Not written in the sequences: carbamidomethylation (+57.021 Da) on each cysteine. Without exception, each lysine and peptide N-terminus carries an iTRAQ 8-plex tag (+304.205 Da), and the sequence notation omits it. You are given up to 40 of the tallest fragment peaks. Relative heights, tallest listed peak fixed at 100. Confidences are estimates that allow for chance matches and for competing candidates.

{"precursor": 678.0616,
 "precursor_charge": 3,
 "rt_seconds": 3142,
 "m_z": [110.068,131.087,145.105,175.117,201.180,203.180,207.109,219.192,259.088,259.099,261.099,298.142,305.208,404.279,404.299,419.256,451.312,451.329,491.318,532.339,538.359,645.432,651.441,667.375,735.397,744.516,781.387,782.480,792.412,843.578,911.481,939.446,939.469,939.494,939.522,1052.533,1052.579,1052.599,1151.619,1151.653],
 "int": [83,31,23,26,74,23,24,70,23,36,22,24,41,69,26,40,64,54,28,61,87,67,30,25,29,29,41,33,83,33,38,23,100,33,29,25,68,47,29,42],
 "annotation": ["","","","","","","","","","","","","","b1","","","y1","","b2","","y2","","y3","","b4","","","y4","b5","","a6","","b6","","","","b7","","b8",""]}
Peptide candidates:
* VSEDGFLVVMLSK [99%]
PTMs: only the fixed ones; Formula: C78[13C]14H154N20[15N]2O26S; Share of listed intensity explained: 38%; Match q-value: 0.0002; Order taken from the database: E3-D4

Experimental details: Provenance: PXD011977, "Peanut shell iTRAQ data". Species of origin: Arachis hypogaea. Enzymatic digestion was performed using trypsin. Measured on TripleTOF 5600.